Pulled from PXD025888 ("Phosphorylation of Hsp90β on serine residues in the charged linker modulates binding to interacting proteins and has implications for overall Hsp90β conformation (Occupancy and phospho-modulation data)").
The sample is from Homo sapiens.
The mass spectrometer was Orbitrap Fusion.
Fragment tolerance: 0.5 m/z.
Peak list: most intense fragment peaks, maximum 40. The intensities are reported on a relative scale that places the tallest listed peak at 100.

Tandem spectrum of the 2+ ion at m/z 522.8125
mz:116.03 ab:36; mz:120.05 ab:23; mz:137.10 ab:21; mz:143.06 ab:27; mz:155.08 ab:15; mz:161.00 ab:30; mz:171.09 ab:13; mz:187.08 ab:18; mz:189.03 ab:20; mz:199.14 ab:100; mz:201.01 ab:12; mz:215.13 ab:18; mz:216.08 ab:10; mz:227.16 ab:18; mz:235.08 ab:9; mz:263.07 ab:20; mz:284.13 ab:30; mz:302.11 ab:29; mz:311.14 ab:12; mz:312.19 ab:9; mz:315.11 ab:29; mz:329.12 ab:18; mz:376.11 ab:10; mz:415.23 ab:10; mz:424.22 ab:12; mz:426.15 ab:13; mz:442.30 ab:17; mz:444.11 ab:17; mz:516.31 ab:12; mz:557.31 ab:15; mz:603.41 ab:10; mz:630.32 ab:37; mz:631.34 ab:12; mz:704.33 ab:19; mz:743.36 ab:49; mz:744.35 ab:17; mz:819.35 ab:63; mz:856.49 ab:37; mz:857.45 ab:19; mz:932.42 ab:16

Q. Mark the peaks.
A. 120.05 is imm F, 137.10 is y1-H2O, 155.08 is y1, 161.00 is a2, 171.09 is b2-H2O, 189.03 is b2, 284.13 is b3-H2O or y2-H2O, 302.11 is y2 or b3, 415.23 is y3 or b4, 516.31 is y4, 630.32 is y5, 631.34 is y5 13C, 743.36 is y6, 744.35 is y6 13C, 856.49 is y7, 857.45 is y7 13C

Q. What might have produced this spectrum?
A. STLINTLFK(+8.01) - 99%